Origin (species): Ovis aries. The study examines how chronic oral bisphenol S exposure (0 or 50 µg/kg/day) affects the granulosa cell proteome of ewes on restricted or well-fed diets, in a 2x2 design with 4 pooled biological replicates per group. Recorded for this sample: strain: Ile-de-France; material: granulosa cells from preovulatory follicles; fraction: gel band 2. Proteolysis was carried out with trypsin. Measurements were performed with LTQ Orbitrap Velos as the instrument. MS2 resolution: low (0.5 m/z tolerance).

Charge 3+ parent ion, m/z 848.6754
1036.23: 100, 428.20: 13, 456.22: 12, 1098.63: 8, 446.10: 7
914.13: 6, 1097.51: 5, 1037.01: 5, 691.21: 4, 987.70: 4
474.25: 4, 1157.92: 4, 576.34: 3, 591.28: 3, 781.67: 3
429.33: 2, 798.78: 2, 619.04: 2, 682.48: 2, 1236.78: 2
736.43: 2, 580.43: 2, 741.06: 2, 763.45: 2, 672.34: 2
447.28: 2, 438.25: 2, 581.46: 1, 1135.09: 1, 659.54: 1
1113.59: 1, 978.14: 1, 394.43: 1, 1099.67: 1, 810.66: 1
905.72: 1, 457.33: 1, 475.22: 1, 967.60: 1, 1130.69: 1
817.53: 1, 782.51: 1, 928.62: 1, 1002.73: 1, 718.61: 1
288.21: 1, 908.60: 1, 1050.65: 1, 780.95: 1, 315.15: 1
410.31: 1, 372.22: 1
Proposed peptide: ETGWPFC(+57.02)ADEDWGEKC(+57.02)PSGC(+57.02)R (confidence 99%)
Modifications: carbamidomethylation on C7, carbamidomethylation on C16 and carbamidomethylation on C20 | Formula: C107H150N30O37S3 | Mass error: +4.1 ppm | Explained intensity: 61% | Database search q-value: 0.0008 | Measured neutral mass: 2543.004 Da | Residues whose order the peaks leave open: E1-T2, G3-W4, C7-A8, D9-C16, P17-R21
Peak identities: b4-H2O = 456.22, b4-H2O isotope = 457.33, b4 = 474.25, b4 isotope = 475.22, y5 = 576.34, y17+++ = 691.21, y13++ = 798.78, y15++ = 914.13, y16++ = 987.70, y17++ = 1036.23, y19++ = 1157.92